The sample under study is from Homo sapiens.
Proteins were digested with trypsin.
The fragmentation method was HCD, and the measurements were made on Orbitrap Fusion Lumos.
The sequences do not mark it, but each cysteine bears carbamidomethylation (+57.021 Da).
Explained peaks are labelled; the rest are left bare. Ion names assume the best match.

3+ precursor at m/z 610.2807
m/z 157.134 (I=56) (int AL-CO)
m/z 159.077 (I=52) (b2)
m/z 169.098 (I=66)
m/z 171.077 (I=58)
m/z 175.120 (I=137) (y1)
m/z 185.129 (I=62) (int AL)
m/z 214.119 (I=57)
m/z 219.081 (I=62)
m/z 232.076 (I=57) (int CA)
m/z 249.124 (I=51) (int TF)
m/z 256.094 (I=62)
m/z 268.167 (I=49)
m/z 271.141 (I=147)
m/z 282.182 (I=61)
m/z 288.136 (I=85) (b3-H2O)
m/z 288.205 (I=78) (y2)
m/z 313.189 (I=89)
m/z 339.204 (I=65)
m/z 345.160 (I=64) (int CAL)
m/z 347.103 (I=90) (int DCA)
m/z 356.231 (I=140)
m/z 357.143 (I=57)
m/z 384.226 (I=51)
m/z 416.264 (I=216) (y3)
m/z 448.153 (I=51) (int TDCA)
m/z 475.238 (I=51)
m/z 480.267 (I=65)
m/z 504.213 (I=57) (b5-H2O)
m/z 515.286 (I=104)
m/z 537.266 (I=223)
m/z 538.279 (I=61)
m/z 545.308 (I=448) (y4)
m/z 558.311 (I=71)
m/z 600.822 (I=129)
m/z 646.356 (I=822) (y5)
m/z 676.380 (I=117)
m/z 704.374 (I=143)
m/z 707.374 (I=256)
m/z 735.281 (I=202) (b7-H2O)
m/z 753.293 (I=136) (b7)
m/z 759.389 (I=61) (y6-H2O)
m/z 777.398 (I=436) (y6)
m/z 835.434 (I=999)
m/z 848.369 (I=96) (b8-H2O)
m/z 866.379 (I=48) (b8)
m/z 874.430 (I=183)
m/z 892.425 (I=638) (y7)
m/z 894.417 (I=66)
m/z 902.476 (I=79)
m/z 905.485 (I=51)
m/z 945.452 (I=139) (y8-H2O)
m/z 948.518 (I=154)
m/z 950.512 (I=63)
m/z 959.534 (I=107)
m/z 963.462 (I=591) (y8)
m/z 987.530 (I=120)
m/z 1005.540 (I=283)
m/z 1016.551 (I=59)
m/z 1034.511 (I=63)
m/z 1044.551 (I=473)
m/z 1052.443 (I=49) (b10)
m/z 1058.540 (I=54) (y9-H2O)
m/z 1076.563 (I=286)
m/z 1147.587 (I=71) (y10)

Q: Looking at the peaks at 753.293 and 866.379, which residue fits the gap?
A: The residue mass of leucine or isoleucine (L/I) is 113.084, which matches the gap of 113.086.

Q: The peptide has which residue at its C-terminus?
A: R, arginine.

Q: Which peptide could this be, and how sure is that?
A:
* GTFTDCALAN(+0.98)MTEQIR (almost certain)

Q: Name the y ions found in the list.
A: y1, y2, y3, y4, y5, y6, y7, y8 and y10.

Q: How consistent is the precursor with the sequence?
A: The mass error is +3.9 ppm, as the calculated m/z is 610.2783.

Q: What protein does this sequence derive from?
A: Collagen alpha-2(VI) chain (COL6A2, P12110), residues 131 to 146.

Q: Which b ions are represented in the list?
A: b2, b7, b8 and b10.